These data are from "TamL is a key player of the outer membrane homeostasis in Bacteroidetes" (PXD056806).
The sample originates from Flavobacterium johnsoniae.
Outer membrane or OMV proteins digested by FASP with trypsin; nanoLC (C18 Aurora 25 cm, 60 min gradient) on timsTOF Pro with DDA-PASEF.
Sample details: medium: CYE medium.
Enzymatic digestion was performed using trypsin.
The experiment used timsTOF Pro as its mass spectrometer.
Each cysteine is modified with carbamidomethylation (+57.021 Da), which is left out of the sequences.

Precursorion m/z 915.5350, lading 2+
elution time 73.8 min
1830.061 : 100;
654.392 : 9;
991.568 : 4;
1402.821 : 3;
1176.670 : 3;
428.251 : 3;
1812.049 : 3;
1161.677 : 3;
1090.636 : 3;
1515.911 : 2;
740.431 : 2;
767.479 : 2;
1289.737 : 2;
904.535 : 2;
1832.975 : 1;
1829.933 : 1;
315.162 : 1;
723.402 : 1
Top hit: NTVLLQAVSHLPVSPVR [99%]
Theoretical neutral mass: 1829.0523 Da | Precursor mass error: +1.7 ppm | Bonds covered: 9 of 16 | Species: Flavobacterium johnsoniae | Precursor neutral mass: 1829.055 Da
Ions assigned:
parent 1830.061
y6 654.392
y9 991.568
y13 1402.821
b11 1176.670
b4 428.251
y11 1161.677
y10 1090.636
y14 1515.911
b7 740.431
y7 767.479
y12 1289.737
y8 904.535
b3 315.162
b7-NH3 723.402